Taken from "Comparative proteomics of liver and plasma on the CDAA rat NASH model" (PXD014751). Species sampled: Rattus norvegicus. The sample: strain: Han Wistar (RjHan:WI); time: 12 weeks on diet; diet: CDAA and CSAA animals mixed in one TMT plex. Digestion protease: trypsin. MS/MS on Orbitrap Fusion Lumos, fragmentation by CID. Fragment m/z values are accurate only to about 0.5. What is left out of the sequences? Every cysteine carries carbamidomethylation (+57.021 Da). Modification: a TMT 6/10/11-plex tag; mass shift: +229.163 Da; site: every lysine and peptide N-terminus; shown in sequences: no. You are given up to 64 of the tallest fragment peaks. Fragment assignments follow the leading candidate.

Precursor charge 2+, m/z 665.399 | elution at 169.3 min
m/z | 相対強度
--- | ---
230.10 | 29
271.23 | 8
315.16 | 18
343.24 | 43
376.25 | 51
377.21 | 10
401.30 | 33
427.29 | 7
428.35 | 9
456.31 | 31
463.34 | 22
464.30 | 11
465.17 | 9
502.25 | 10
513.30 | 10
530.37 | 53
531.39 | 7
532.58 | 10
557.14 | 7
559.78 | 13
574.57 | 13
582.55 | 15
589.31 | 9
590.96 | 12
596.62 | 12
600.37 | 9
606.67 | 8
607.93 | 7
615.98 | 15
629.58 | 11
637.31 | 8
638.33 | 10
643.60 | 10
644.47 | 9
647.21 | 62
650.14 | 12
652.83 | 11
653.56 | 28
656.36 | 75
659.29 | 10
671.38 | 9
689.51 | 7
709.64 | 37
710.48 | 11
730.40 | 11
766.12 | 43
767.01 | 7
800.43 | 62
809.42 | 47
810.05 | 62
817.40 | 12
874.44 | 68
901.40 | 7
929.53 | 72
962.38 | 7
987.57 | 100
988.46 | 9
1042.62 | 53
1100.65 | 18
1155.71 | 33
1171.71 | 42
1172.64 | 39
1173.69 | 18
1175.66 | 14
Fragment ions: 401.30 -> y3 +LIR, 530.37 -> y4 +E, 659.29 -> y5 +E, 730.40 -> y6 +A, 817.40 -> y7 +S, 874.44 -> y8 +G, 987.57 -> y9 +I, 343.24 -> b1 +L, 456.31 -> b2 +I, 600.37 -> b4 +GS, 671.38 -> b5 +A, 800.43 -> b6 +E, 929.53 -> b7 +E, 1042.62 -> b8 +L, 1155.71 -> b9 +I, 271.23 -> y2-NH3, 315.16 -> a1, 428.35 -> a2, 513.30 -> b3 or y4-NH3, 656.36 -> precursor-H2O^2, 531.39 -> y4 iso1, 988.46 -> y9 iso1
Candidate sequences:
#1 LIGSAEELIR - 99%
Mods: only the fixed ones | Elemental formula: C56[13C]4H105N14[15N]O18 | Calculated mass: 1328.7867 Da | Cleavages seen: 9 of 9 | Source protein: DnaJ homolog subfamily C member 3 (Dnajc3, Q9R0T3) | Protein positions: 271-280 | Species: Rattus norvegicus | Neutral mass: 1328.783 Da | Residues the ladder does not order: none